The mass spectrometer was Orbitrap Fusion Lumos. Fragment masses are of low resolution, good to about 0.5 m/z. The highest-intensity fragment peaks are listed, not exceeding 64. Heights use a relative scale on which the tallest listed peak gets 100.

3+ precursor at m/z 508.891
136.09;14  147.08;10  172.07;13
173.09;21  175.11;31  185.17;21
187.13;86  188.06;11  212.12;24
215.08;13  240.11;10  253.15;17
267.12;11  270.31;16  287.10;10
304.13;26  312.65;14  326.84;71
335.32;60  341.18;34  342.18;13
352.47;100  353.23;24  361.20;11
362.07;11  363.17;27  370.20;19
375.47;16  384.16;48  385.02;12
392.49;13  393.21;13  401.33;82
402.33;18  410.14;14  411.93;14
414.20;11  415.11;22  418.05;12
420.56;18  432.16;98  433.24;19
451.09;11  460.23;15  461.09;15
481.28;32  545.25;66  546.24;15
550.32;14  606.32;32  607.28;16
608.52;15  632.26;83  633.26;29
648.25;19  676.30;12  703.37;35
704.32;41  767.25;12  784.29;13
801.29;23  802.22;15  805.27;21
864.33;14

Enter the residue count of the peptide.
It contains 11 residues.

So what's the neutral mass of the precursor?
Neutral mass = 3 × (m/z − 1.00728) = 1523.651 Da.

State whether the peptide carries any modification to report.
Yes, record phosphorylation on T3 and phosphorylation on S5.

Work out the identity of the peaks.
175.11 y1 +R, 304.13 y2 +E, 432.16 y3 +Q, 545.25 y4 +L, 632.26 y5 +S, 451.09 b3 +IRT[Phospho], 287.10 y2-17, 414.20 y3-18, 415.11 y3-17, 253.15 b2-17, 481.28 b4-98, 648.25 b5-98, 433.24 y3 M+1, 546.24 y4 M+1, 633.26 y5 M+1

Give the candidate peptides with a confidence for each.
IRT[Phospho]QS[Phospho]FSLQER
How sure: 95%

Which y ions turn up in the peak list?
y1, y2, y3, y4 and y5.

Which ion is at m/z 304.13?
mz=304.13; ion=y2; description=the last 2 residues (ER), charge 1+

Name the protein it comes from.
Nitric oxide synthase 3 (Nos3, P70313), residues 1172 to 1182.